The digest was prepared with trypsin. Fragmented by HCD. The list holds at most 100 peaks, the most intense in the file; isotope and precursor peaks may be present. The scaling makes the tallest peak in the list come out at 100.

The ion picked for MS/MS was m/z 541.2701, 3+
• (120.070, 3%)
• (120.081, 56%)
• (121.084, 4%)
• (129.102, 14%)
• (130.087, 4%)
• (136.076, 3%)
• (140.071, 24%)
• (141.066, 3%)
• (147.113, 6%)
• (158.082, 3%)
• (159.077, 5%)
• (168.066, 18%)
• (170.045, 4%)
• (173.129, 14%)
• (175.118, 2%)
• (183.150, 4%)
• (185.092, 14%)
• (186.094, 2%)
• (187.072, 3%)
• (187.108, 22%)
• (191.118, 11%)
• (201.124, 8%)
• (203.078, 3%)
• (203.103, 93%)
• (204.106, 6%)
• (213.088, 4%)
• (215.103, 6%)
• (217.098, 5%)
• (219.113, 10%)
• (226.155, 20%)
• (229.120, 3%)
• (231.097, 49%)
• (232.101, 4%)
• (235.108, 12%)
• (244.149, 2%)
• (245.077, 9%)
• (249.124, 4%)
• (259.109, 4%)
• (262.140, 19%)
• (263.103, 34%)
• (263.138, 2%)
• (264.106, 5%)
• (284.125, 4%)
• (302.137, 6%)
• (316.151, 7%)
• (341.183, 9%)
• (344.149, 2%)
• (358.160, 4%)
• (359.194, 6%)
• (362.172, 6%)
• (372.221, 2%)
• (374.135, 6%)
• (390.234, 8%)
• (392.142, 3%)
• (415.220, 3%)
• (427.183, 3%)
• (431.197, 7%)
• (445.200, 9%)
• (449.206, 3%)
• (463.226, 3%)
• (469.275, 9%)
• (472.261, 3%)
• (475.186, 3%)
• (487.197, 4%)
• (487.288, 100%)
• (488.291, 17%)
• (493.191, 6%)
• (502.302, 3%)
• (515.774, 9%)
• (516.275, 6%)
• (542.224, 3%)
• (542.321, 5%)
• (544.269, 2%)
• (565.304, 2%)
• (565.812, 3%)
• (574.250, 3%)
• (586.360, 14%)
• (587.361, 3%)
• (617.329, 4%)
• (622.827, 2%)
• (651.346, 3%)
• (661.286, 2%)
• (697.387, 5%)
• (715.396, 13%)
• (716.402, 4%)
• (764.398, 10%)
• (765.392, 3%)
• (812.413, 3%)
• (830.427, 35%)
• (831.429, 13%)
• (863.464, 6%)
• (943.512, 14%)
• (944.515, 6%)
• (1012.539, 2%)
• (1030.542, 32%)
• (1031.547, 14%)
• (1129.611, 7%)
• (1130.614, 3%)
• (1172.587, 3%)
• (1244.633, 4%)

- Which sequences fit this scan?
  TEFDVSLDEVPKDK (0.99)

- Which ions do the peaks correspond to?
  120.081 = imm F | 121.084 = imm F isotope | 129.102 = y(1)-H2O+ | 130.087 = y(1)-NH3+ | 147.113 = y(1)+ | 173.129 = int SL-CO | 187.108 = y(3)-NH3++ | 201.124 = int SL | 203.103 = a(2)+ | 204.106 = a(2)+ isotope | 213.088 = b(2)-H2O+ | 215.103 = int DV | 226.155 = int PK | 229.120 = int LD | 231.097 = b(2)+ | 232.101 = b(2)+ isotope | 235.108 = int FD-CO | 244.149 = y(4)++ | 245.077 = int DE | 262.140 = y(2)+ | 263.103 = int FD | 264.106 = int FD isotope | 284.125 = int DVS-H2O | 302.137 = int DVS | 316.151 = int SLD | 341.183 = int PKD | 358.160 = int LDE | 362.172 = int FDV | 372.221 = y(3)-H2O+ | 374.135 = int EFD-H2O | 390.234 = y(3)+ | 392.142 = int EFD | 415.220 = int DVSL | 449.206 = int FDVS | 469.275 = y(4)-H2O+ | 472.261 = y(8)++ | 475.186 = b(4)-H2O+ | 487.288 = y(4)+ | 488.291 = y(4)+ isotope | 493.191 = b(4)+ | 515.774 = y(9)++ | 516.275 = y(9)++ isotope | 565.304 = y(10)++ | 574.250 = b(5)-H2O+ | 586.360 = y(5)+ | 587.361 = y(5)+ isotope | 622.827 = y(11)++ | 661.286 = b(6)-H2O+ | 697.387 = y(6)-H2O+ | 715.396 = y(6)+ | 716.402 = y(6)+ isotope | 812.413 = y(7)-H2O+ | 830.427 = y(7)+ | 831.429 = y(7)+ isotope | 943.512 = y(8)+ | 944.515 = y(8)+ isotope | 1012.539 = y(9)-H2O+ | 1030.542 = y(9)+ | 1031.547 = y(9)+ isotope | 1129.611 = y(10)+ | 1130.614 = y(10)+ isotope | 1244.633 = y(11)+